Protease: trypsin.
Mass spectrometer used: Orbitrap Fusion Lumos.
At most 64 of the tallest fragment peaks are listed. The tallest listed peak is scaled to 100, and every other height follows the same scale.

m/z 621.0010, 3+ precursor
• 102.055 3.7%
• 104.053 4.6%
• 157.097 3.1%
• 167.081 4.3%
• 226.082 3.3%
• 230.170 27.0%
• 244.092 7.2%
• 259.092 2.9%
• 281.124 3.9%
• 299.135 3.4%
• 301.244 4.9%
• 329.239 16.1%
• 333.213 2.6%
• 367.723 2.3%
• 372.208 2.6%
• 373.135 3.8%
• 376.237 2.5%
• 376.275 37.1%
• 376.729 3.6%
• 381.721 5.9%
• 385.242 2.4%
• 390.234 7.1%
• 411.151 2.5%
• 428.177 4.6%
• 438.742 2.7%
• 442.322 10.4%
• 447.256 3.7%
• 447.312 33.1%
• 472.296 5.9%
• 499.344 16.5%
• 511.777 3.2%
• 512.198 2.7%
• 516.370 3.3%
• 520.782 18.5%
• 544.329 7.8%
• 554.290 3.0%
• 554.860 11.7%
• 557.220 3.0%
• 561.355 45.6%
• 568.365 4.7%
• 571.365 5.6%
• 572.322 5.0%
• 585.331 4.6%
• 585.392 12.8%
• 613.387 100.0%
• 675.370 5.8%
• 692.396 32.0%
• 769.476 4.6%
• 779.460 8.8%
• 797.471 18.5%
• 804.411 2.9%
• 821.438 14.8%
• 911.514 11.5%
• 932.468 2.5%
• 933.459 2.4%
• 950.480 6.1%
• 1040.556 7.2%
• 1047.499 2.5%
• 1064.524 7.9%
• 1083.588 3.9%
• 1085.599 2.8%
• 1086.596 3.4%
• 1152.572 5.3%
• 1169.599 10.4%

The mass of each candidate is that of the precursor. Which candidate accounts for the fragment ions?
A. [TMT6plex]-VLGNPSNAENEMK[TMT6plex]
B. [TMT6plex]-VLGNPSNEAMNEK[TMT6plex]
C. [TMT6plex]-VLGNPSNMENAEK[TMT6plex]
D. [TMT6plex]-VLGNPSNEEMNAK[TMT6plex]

D fits best. Matched b and y fragment ions: 9 for A, 11 for B, 9 for C and 15 for D.

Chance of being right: 0.99
Labelled peaks:
  102.055 E immonium
  104.053 M immonium
  226.082 int(NE-H2O)
  230.170 whole tag
  244.092 int(NE)
  259.092 int(EE)
  281.124 int(NPS-H2O)
  299.135 int(NPS)
  301.244 a1
  329.239 b1
  373.135 int(NEE)
  376.275 y1
  428.177 int(PSNE)
  442.322 b2
  447.312 y2
  499.344 b3
  544.329 y3-NH3
  557.220 int(PSNEE)
  561.355 y3
  585.392 a4
  613.387 b4
  675.370 y4-NH3
  692.396 y4
  769.476 a6
  779.460 b6-H2O
  797.471 b6
  804.411 y5-NH3
  821.438 y5
  911.514 b7
  932.468 y6-H2O
  933.459 y6-NH3
  950.480 y6
  1040.556 b8
  1047.499 y7-NH3
  1064.524 y7
  1152.572 b9-NH3
  1169.599 b9